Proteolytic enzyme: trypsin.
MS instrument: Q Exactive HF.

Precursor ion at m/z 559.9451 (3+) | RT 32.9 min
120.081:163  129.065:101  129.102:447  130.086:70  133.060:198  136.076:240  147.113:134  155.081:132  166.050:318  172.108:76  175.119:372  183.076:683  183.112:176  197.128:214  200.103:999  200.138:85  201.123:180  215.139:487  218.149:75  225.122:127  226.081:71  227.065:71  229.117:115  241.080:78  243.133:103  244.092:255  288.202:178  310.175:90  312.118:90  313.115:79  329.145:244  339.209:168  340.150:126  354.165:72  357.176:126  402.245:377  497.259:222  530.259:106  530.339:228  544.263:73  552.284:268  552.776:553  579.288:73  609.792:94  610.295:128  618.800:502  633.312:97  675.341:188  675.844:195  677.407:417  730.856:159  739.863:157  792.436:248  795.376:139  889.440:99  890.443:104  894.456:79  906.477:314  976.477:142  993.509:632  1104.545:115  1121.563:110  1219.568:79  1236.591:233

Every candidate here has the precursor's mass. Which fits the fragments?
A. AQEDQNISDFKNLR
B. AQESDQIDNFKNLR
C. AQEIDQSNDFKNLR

Final answer: C, AQEIDQSNDFKNLR. The b and y ion matches total 11 for A, 11 for B and 17 for C.

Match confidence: very high
Matched peaks: 175.119 [y1] | 288.202 [y2] | 402.245 [y3] | 530.339 [y4] | 677.407 [y5] | 339.209 [y5^2] | 792.436 [y6] | 906.477 [y7] | 993.509 [y8] | 497.259 [y8^2] | 1121.563 [y9] | 1236.591 [y10] | 618.800 [y10^2] | 675.341 [y11^2] | 739.863 [y12^2] | 200.103 [b2] | 329.145 [b3] | 976.477 [y8-17] | 1104.545 [y9-17] | 552.284 [y9-18^2] | 552.776 [y9-17^2] | 1219.568 [y10-17] | 609.792 [y10-18^2] | 730.856 [y12-18^2] | 795.376 [y13-17^2] | 183.076 [b2-17] | 312.118 [b3-17] | 172.108 [a2] | 201.123 [int(ID-28)] | 215.139 [int(EI-28)] | 225.122 [int(EI-18)] | 229.117 [int(ID)] | 243.133 [int(EI)] | 244.092 [int(DQ)] | 357.176 [int(IDQ)] | 120.081 [imm F] | 610.295 [y10-18^2 13C] | 675.844 [y11^2 13C]